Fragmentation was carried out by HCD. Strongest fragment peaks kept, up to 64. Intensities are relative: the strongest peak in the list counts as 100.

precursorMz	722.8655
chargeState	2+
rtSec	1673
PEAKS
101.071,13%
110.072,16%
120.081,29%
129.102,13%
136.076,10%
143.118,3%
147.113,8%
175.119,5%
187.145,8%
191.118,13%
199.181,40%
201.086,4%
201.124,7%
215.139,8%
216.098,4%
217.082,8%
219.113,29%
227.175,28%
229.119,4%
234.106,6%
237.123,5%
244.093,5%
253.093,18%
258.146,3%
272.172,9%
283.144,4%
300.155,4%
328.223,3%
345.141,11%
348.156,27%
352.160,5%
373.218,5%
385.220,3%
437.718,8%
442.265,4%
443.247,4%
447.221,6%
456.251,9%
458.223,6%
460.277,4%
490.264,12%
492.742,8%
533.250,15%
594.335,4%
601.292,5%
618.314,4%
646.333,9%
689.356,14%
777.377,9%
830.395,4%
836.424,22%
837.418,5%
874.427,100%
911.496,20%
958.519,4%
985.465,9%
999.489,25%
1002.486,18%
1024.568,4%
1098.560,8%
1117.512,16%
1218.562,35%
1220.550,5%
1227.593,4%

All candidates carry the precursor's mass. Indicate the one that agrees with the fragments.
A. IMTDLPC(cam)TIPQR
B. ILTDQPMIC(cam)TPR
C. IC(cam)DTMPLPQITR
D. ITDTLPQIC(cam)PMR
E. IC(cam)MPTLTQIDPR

B. Match counts for b and y ions: 1 for A, 14 for B, 1 for C, 2 for D and 2 for E.

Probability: 0.99
Interpreted peaks: 101.071 -> imm Q, 175.119 -> y1, 187.145 -> internal-LT-CO, 199.181 -> a2, 215.139 -> internal-LT, 216.098 -> internal-DQ-CO, 217.082 -> internal-TD, 227.175 -> b2, 244.093 -> internal-DQ, 272.172 -> y2, 328.223 -> b3, 345.141 -> internal-TDQ, 373.218 -> y3, 437.718 -> y7(2+), 443.247 -> b4, 458.223 -> internal-LTDQ, 492.742 -> y8-H2O(2+), 533.250 -> y4, 646.333 -> y5, 777.377 -> y6, 874.427 -> y7, 985.465 -> y8-NH3, 1002.486 -> y8, 1117.512 -> y9, 1218.562 -> y10